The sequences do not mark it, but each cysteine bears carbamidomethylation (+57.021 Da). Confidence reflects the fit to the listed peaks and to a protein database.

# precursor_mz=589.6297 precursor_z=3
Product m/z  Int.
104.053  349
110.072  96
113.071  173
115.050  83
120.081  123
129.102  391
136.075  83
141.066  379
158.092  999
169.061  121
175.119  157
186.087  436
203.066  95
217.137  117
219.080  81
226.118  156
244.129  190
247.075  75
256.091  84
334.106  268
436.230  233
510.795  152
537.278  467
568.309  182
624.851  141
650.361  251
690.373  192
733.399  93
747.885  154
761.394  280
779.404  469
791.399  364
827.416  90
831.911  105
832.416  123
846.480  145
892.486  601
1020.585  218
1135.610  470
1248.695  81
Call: NASDMIDKLT(fo)LTFNR
ID confidence: strong
PTMs: formylation on T10; Formula: C75H123N21O26S; Calculated mass: 1765.8669 Da; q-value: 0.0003; Source protein: ATP synthase F(1) complex subunit gamma, mitochondrial (Atp5f1c, Q91VR2); Protein positions: 263-277; Order not shown by the fragments: N1-A2, F13-N14
Fragment assignments: {"immonium M": 104.053, "immonium F": 120.081, "a(2)": 158.092, "b(2)-NH3": 169.061, "y(1)": 175.119, "b(2)": 186.087, "internal SD": 203.066, "internal DM-CO": 219.080, "internal DK": 244.129, "internal DM": 247.075, "b(3)-NH3": 256.091, "internal SDM": 334.106, "y(3)": 436.230, "y(8) 2+": 510.795, "y(4)": 537.278, "y(9) 2+": 568.309, "y(10) 2+": 624.851, "y(5)": 650.361, "y(11) 2+": 690.373, "y(12) 2+": 747.885, "y(6)-H2O": 761.394, "y(6)": 779.404, "y(13) 2+": 791.399, "y(7)": 892.486, "y(8)": 1020.585, "y(9)": 1135.610, "y(10)": 1248.695}

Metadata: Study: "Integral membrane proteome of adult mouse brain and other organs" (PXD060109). Biological source: Mus musculus. Sample details: genotype: wild type; material: heart; extract: integral membrane fraction (carbonate-extracted); time: adult. Protein digestion was performed with trypsin.